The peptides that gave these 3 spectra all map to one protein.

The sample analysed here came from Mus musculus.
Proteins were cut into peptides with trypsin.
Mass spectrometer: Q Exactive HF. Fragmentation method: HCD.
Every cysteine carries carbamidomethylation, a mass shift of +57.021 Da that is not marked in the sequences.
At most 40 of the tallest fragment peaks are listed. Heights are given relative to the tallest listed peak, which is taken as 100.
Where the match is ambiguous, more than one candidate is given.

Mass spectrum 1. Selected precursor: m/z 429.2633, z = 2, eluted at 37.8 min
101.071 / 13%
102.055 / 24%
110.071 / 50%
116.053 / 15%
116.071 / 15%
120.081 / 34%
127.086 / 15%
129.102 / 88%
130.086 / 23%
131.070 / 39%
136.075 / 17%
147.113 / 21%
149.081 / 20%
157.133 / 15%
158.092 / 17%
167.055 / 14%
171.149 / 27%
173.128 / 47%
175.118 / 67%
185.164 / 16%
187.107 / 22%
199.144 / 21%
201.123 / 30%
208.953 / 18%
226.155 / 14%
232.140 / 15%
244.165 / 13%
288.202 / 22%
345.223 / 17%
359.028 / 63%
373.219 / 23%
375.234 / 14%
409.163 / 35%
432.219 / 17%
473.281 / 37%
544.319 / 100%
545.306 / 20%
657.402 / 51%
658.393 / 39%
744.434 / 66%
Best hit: LSIAQAVR
Assignment confidence: secure, 99%
Fragment matches: 175.118 (y_1 +R), 345.223 (y_3 +AV), 473.281 (y_4 +Q), 544.319 (y_5 +A), 657.402 (y_6 +I), 744.434 (y_7 +S), 201.123 (b_2 +LS), 158.092 (y_1-NH3), 173.128 (a_2), 101.071 (imm Q)

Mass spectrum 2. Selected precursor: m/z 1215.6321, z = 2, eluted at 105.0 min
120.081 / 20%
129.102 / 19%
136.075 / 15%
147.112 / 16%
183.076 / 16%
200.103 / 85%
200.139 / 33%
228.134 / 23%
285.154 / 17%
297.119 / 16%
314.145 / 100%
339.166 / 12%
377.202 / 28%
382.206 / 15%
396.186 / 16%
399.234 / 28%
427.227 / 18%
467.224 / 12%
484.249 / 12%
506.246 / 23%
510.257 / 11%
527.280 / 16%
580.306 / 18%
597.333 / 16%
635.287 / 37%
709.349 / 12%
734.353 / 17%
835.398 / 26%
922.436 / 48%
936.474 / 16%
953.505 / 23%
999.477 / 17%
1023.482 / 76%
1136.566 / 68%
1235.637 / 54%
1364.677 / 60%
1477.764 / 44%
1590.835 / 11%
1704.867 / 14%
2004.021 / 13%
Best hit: AQNIGLENLLEVITSTVEETEK
Assignment confidence: secure, 99%
Fragment matches: 147.112 (y_1 +K), 377.202 (y_3 +TE), 506.246 (y_4 +E), 635.287 (y_5 +E), 734.353 (y_6 +V), 835.398 (y_7 +T), 922.436 (y_8 +S), 1023.482 (y_9 +T), 1136.566 (y_10 +I), 1235.637 (y_11 +V), 1364.677 (y_12 +E), 1477.764 (y_13 +L), 1590.835 (y_14 +L), 1704.867 (y_15 +N), 2004.021 (y_18 +GLE), 200.103 (b_2 +AQ), 314.145 (b_3 +N), 427.227 (b_4 +I), 484.249 (b_5 +G), 597.333 (b_6 +L), 953.505 (b_9 +ENL), 129.102 (y_1-H2O), 183.076 (b_2-NH3), 297.119 (b_3-NH3), 467.224 (b_5-NH3), 580.306 (b_6-NH3), 709.349 (b_7-NH3), 936.474 (b_9-NH3), 399.234 (a_4), 200.139 (int NI-CO), 228.134 (int NI), 285.154 (int NIG)

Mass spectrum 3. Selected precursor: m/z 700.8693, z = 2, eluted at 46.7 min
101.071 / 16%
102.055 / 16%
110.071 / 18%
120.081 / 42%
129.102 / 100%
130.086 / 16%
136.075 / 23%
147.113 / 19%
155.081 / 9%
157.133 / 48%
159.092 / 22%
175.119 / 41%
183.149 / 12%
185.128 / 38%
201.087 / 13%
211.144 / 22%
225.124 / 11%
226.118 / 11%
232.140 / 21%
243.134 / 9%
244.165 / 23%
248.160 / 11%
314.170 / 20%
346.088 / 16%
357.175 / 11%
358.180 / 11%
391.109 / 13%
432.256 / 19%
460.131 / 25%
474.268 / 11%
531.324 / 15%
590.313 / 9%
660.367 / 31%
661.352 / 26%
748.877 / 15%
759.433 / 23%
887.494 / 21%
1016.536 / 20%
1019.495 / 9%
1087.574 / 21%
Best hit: ALEAEQVEVTVGR
Assignment confidence: secure, 99%
Fragment matches: 175.119 (y_1 +R), 232.140 (y_2 +G), 432.256 (y_4 +TV), 531.324 (y_5 +V), 660.367 (y_6 +E), 759.433 (y_7 +V), 887.494 (y_8 +Q), 1016.536 (y_9 +E), 1087.574 (y_10 +A), 185.128 (b_2 +AL), 314.170 (b_3 +E), 157.133 (a_2), 357.175 (int EQV), 101.071 (imm Q), 102.055 (imm E)

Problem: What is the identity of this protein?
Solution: Epiplakin (Eppk1, Q8R0W0).